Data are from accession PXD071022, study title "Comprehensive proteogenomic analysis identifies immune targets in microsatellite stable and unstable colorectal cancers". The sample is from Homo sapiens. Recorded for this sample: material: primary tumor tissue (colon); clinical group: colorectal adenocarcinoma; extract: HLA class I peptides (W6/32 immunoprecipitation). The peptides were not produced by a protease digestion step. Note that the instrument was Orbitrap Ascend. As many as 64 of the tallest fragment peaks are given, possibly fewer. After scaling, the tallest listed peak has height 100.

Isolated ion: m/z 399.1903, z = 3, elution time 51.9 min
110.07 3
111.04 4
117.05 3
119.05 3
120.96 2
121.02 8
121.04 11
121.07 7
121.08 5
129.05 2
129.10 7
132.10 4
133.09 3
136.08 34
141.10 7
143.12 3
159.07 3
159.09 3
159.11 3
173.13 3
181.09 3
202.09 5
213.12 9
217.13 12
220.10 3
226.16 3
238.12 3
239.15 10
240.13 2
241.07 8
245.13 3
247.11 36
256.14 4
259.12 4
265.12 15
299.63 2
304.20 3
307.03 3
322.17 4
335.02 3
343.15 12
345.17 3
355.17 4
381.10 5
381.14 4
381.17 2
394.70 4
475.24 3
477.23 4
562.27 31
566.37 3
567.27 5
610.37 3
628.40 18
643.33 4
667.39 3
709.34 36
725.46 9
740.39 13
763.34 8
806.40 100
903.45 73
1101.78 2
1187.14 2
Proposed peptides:
* EYPPFSHRY 99%
PTMs: none
Elemental formula: C57H74N14O15
Calculated mass: 1194.5458 Da
Mass error: +2.7 ppm
Bond coverage: 5 of 8
Protein: Store-operated calcium entry-associated regulatory factor (SARAF, Q96BY9)
Protein's organism: Homo sapiens
Measured neutral mass: 1194.549 Da
Explained peaks:
- Imm-H, 110.07
- Imm-Y, 136.08
- PF-CO internal, 217.13
- y3 2+, 238.12
- PF internal, 245.13
- a2, 265.12
- y5 2+, 355.17
- y6-H2O 2+, 394.70
- y3, 475.24
- y4, 562.27
- y5, 709.34
- y6, 806.40
- y7, 903.45